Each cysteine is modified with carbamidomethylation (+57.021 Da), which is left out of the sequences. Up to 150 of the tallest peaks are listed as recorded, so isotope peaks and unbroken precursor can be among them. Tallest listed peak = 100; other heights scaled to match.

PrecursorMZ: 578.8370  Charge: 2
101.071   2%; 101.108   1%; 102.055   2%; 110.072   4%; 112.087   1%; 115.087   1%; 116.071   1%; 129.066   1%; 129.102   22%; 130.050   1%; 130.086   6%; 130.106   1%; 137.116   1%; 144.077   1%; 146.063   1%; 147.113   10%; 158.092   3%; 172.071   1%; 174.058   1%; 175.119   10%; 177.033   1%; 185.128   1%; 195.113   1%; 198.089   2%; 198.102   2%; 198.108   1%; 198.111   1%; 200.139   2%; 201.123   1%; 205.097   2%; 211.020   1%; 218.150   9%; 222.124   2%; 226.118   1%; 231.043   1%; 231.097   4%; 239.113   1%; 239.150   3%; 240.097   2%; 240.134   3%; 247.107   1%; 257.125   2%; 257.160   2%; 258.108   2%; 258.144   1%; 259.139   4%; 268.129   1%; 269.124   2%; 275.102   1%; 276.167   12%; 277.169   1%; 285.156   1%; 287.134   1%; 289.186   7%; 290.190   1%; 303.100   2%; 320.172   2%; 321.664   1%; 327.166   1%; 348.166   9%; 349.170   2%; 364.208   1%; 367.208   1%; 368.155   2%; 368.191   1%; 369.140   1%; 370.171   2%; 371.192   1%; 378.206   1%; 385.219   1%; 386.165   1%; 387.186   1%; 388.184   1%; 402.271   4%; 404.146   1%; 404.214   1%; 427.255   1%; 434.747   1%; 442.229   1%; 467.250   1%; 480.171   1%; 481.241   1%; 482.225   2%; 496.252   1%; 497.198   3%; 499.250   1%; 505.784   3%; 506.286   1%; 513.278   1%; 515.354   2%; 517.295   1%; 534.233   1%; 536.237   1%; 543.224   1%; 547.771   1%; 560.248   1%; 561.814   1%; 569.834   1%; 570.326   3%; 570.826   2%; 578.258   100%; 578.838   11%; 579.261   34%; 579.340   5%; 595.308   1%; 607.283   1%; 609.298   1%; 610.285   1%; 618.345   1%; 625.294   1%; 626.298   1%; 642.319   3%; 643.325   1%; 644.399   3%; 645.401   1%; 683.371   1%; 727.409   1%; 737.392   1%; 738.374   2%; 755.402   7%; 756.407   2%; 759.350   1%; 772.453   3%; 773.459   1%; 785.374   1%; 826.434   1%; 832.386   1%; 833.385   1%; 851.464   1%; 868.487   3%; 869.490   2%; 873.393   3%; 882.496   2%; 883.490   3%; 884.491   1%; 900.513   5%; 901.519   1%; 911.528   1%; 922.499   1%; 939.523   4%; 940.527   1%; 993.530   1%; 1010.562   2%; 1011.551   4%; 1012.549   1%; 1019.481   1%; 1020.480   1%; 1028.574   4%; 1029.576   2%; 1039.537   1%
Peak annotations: 147.113 [y1 +K]; 218.150 [y2 +A]; 289.186 [y3 +A]; 402.271 [y4 +L]; 515.354 [y5 +I]; 644.399 [y6 +E]; 772.453 [y7 +Q]; 900.513 [y8 +Q]; 1028.574 [y9 +Q]; 257.160 [b2 +KQ]; 385.219 [b3 +Q]; 513.278 [b4 +Q]; 642.319 [b5 +E]; 321.664 [b5 2+]; 755.402 [b6 +I]; 378.206 [b6 2+]; 868.487 [b7 +L]; 434.747 [b7 2+]; 939.523 [b8 +A]; 1010.562 [b9 +A]; 505.784 [b9 2+]; 129.102 [y1-H2O]; 130.086 [y1-NH3]; 200.139 [y2-H2O]; 201.123 [y2-NH3]; 882.496 [y8-H2O]; 883.490 [y8-NH3]; 1011.551 [y9-NH3]; 239.150 [b2-H2O]; 240.134 [b2-NH3]; 367.208 [b3-H2O]; 368.191 [b3-NH3]; 496.252 [b4-NH3]; 625.294 [b5-NH3]; 737.392 [b6-H2O]; 738.374 [b6-NH3]; 851.464 [b7-NH3]; 922.499 [b8-NH3]; 993.530 [b9-NH3]; 101.108 [a1]; 727.409 [a6]; 911.528 [a8]; 569.834 [prec-H2O 2+]; 570.326 [prec-NH3 2+]; 578.838 [prec 2+]; 185.128 [int(LA)]; 240.097 [int(QE-H2O)]; 257.125 [int(QQ)]; 258.108 [int(QE)]; 368.155 [int(QQE-H2O)]; 371.192 [int(QEI)]; 386.165 [int(QQE)]; 427.255 [int(EILA)]; 499.250 [int(QQEI)]; 101.071 [imm. Q]; 102.055 [imm. E]; 130.106 [y1-H2O 13C]; 290.190 [y3 13C]; 506.286 [b9 2+ 13C]; 570.826 [prec-NH3 2+ 13C]; 579.340 [prec 2+ 13C]; 626.298 [b5-NH3 13C]; 643.325 [b5 13C]; 645.401 [y6 13C]; 756.407 [b6 13C]; 773.459 [y7 13C]; 869.490 [b7 13C]; 884.491 [y8-NH3 13C]; 901.519 [y8 13C]; 940.527 [b8 13C]; 1012.549 [y9-NH3 13C]; 1029.576 [y9 13C]
Assignment: KQQQEILAAK (confident, 99%)
Formula: C50H89N15O16
Explained intensity: 42%
Cleavages seen: 9 of 9
From protein: COP9 signalosome complex subunit 5 (COPS5, Q92905)
Observed mass: 1155.659 Da

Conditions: The sample was sourced from Homo sapiens. Enzyme used for proteolysis: trypsin. The data were collected using HCD fragmentation.